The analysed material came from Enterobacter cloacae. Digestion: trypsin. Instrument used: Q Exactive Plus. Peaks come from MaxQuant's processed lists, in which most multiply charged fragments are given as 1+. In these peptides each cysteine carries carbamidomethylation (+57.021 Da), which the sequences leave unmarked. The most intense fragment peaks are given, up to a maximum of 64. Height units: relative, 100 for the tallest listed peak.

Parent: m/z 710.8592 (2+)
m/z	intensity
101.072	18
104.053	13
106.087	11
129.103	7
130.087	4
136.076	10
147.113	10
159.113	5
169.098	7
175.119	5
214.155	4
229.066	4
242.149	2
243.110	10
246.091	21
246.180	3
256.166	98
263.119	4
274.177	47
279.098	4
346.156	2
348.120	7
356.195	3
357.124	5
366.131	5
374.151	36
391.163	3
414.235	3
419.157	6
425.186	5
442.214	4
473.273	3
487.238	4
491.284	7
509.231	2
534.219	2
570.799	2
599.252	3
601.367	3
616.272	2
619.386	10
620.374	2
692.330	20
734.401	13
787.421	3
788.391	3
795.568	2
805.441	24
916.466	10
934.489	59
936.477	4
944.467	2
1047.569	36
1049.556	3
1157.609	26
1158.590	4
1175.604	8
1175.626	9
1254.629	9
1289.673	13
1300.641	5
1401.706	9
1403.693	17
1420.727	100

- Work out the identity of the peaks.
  {"101.072": "Imm-Q", "104.053": "Imm-M", "129.103": "y1-H2O", "130.087": "y1-NH3", "147.113": "y1", "214.155": "internal QI-CO", "229.066": "b2-NH3", "242.149": "internal QI", "243.110": "internal NQ", "246.091": "b2", "246.180": "y2", "346.156": "a3", "356.195": "internal NQI", "357.124": "b3-NH3", "374.151": "b3", "473.273": "y5-H2O", "487.238": "b4", "491.284": "y5", "509.231": "b9²⁺", "599.252": "b5-NH3", "601.367": "y6-H2O", "616.272": "b5", "619.386": "y6", "734.401": "y7", "787.421": "y8-H2O", "805.441": "y8", "916.466": "y9-H2O", "934.489": "y9", "1047.569": "y10", "1157.609": "y11-H2O", "1158.590": "y11-NH3", "1175.626": "y11", "1289.673": "y12"}

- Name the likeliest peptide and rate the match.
  MNQIEADKSGTVK
Estimated probability: 99%